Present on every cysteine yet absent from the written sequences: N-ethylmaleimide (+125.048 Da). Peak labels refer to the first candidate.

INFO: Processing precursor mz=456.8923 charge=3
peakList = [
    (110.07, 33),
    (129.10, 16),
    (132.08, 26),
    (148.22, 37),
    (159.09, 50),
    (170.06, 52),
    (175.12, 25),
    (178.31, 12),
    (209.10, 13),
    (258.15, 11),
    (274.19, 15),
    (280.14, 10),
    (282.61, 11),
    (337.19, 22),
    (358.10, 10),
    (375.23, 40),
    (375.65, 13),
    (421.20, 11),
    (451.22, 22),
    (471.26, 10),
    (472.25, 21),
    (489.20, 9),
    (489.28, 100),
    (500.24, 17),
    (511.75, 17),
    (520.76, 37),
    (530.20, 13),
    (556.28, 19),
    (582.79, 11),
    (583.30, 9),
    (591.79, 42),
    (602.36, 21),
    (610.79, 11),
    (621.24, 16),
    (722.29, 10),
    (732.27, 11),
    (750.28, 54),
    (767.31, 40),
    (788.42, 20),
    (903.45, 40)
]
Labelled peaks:
110.07 → imm(H)
159.09 → imm(W)
175.12 → y1
209.10 → internal-AH
274.19 → y2
280.14 → internal-AAH
282.61 → b5-NH3²⁺
375.23 → y3
375.65 → b7-NH3²⁺
451.22 → prec-NH3³⁺
471.26 → y4-H2O
472.25 → y4-NH3
489.20 → b9-NH3²⁺
489.28 → y4
511.75 → y9-H2O²⁺
520.76 → y9²⁺
556.28 → y10²⁺
582.79 → y11-H2O²⁺
591.79 → y11²⁺
602.36 → y5
621.24 → b6-NH3
750.28 → b7-NH3
767.31 → b7
788.42 → y7
903.45 → y8
Candidate peptides:
1. WAAHN[Deamidated]GEINTVR [0.99]
Calculated mass: 1367.6582 Da; Mass error: -2.3 ppm; Bonds covered: 10 of 11; Residues the ladder does not order: G6-E7

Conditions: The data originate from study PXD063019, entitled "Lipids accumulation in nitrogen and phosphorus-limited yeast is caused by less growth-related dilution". Species listed for the study: Yarrowia lipolytica and Rhodotorula toruloides. Experimental condition: strain: IFO0880; material: cells; method: label-free data-dependent acquisition, Orbitrap Fusion Lumos. The proteins underwent trypsin digestion. Fragmentation: HCD.